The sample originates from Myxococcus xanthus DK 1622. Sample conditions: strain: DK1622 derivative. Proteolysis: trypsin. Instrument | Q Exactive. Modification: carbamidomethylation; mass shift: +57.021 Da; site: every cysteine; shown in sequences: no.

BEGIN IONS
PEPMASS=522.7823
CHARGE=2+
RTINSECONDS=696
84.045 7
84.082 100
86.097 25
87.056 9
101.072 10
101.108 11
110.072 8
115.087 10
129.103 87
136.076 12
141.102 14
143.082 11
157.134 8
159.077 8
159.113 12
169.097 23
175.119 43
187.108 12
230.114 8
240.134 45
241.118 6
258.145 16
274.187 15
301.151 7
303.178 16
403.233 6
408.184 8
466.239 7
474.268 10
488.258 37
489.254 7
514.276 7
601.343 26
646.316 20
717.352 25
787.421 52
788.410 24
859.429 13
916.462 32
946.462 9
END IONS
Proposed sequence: KEWIGNAAR
Probability correct: 0.99
PTMs: none | Error: -1.1 ppm | Share of listed intensity explained: 52% | Backbone bonds with an ion: 5 of 8 | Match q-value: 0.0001 | Species: Myxococcus xanthus | Observed mass: 1043.550 Da | Residues the ladder does not order: G5-A8
Fragment annotation: 84.045 imm. E-H2O, 84.082 imm. K-NH3, 86.097 imm. L/I, 87.056 imm. N, 101.108 a1, 175.119 y1, 240.134 b2-H2O, 241.118 b2-NH3, 258.145 b2, 488.258 y5, 514.276 p-NH3++, 601.343 y6, 787.421 y7, 916.462 y8